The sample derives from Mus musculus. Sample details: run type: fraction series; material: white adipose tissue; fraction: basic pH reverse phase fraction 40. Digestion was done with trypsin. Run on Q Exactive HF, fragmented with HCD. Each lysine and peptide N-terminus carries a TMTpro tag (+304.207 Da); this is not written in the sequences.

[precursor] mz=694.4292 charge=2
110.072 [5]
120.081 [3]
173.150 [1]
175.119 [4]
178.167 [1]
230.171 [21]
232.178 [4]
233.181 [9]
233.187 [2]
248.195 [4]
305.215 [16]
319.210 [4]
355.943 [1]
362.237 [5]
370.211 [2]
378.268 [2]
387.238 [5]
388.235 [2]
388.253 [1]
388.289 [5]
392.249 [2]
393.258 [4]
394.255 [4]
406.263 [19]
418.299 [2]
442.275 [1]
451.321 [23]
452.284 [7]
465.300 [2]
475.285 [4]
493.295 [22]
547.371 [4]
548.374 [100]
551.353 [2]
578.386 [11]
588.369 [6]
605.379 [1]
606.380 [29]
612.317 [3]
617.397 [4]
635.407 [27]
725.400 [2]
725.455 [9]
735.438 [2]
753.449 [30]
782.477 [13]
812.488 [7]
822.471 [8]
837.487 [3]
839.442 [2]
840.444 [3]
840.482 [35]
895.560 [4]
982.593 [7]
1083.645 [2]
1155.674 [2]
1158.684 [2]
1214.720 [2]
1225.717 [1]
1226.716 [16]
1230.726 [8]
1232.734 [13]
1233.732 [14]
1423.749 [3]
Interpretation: TSLFSPK (confident, 99%)
Modified residues: only the fixed ones; Molecular formula: C52[13C]14H108N10[15N]4O17; Calculated mass: 1386.8368 Da; Matched intensity: 68%; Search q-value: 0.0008; Protein's organism: Mus musculus; Order taken from the database: none
Peak assignments: 451.321 -> y1; 548.374 -> y2; 635.407 -> y3; 782.477 -> y4; 895.560 -> y5; 982.593 -> y6; 406.263 -> b1; 493.295 -> b2; 606.380 -> b3; 753.449 -> b4; 840.482 -> b5; 617.397 -> y3-18; 475.285 -> b2-18; 588.369 -> b3-18; 735.438 -> b4-18; 822.471 -> b5-18; 378.268 -> a1; 465.300 -> a2; 578.386 -> a3; 725.455 -> a4; 812.488 -> a5; 120.081 -> immonium F; 305.215 -> whole tag